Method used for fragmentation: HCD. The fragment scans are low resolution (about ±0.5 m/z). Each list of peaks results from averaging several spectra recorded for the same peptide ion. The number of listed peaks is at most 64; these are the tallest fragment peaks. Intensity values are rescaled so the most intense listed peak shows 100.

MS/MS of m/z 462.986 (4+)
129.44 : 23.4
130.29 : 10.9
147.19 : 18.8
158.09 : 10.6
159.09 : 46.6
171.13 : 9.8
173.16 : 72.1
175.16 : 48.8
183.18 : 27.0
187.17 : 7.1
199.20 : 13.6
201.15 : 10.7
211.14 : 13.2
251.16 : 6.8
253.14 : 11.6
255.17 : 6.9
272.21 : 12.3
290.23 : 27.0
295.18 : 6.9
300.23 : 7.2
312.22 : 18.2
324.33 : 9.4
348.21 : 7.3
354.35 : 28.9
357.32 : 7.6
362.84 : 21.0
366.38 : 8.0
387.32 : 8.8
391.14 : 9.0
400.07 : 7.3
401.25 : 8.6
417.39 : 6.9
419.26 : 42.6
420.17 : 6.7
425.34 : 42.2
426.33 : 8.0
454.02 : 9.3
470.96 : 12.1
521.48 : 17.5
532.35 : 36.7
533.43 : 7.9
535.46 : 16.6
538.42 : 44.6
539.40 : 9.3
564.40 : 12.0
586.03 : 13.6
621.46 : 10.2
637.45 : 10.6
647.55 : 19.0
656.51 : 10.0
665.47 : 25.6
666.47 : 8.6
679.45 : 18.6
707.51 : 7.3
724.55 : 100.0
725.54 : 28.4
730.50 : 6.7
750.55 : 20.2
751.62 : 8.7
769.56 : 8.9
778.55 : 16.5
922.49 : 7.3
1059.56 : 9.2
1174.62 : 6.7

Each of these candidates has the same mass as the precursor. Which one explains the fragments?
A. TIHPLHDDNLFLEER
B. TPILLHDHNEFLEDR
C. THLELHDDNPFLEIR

Option B, TPILLHDHNEFLEDR.

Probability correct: 99%
Assignments:
mz,ion
171.13,a2
175.16,y1
199.20,b2
272.21,y2-H2O
290.23,y2
295.18,b3-NH3
312.22,b3
391.14,b10^3
401.25,y3-H2O
419.26,y3
420.17,y3+i
425.34,b4
426.33,b4+i
521.48,b9^2 or y8-H2O^2
532.35,y4
533.43,y4+i
538.42,b5
539.40,b5+i
586.03,b10^2
647.55,y10-H2O^2 or a6
656.51,y10^2
679.45,y5
769.56,y12^2
922.49,y7
1059.56,y8
1174.62,y9